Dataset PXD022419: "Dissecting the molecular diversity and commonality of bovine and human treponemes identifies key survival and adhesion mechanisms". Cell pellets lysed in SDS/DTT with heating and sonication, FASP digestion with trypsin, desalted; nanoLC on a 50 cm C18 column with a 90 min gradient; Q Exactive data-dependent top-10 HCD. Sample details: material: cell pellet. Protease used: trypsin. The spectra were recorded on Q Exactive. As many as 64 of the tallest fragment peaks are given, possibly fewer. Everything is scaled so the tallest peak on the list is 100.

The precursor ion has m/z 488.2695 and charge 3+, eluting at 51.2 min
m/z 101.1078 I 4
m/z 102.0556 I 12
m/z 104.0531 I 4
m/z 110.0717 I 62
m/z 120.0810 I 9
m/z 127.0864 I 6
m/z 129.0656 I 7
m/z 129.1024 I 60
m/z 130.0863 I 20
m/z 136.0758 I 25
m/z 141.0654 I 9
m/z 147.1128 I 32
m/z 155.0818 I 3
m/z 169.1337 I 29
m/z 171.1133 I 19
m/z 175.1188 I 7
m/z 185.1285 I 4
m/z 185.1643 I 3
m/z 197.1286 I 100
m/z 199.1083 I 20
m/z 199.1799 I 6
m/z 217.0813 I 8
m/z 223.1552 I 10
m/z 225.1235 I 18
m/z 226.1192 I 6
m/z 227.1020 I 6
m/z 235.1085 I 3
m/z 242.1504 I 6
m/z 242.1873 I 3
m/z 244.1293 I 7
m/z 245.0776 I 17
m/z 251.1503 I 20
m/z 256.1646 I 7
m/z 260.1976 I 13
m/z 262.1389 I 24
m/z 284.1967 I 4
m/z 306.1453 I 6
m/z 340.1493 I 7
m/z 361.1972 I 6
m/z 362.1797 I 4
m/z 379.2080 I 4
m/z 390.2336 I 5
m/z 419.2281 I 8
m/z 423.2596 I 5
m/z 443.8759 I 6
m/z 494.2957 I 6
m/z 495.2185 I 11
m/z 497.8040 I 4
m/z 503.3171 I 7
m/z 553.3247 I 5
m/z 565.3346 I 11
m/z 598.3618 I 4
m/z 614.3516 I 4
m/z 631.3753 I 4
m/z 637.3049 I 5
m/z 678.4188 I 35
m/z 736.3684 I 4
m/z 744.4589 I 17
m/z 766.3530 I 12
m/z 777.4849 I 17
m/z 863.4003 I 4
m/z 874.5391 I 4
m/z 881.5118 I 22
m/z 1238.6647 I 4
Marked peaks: 147.1128 [y(1) +K]; 262.1389 [y(2) +D]; 390.2336 [y(3) +K]; 503.3171 [y(4) +I]; 631.3753 [y(5) +Q]; 744.4589 [y(6) +L]; 881.5118 [y(7) +H]; 497.8040 [y(8)++ +L]; 1238.6647 [y(10) +DE]; 225.1235 [b(2) +[-17.0265]-QL]; 340.1493 [b(3) +D]; 129.1024 [y(1)-H2O]; 130.0863 [y(1)-NH3]; 244.1293 [y(2)-H2O]; 614.3516 [y(5)-NH3]; 553.3247 [y(9)-H2O++]; 197.1286 [a(2)]; 217.0813 [internal-DE-CO]; 223.1552 [internal-LH-CO]; 242.1504 [internal-LQ]; 242.1873 [internal-IK]; 245.0776 [internal-DE]; 251.1503 [internal-LH]; 379.2080 [internal-HLQ]; 495.2185 [internal-DELH]; 101.1078 [Imm-K]; 102.0556 [Imm-E]; 110.0717 [Imm-H]
Match: [-17.0265]-QLDELHLQIKDK (prob. 0.99)
PTMs: cyclisation to pyroglutamate on the N-terminus
Calculated monoisotopic mass: 1461.7827 Da
Cleavages seen: 10 of 11
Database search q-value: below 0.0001
Protein match: Aspartate--tRNA ligase (aspS, A0A0B7GXJ0)
Residues: 579-590
Precursor neutral mass: 1461.787 Da
Order taken from the database: Q1-L2
Probably co-isolated: TPVLAAYLK (2+, m/z 488.30): 199.1083 [b(2)]; 260.1976 [y(2)]; 423.2596 [y(3)]; 494.2957 [y(4)]; 565.3346 [y(5)]; 678.4188 [y(6)]; 777.4849 [y(7)]; 874.5391 [y(8)]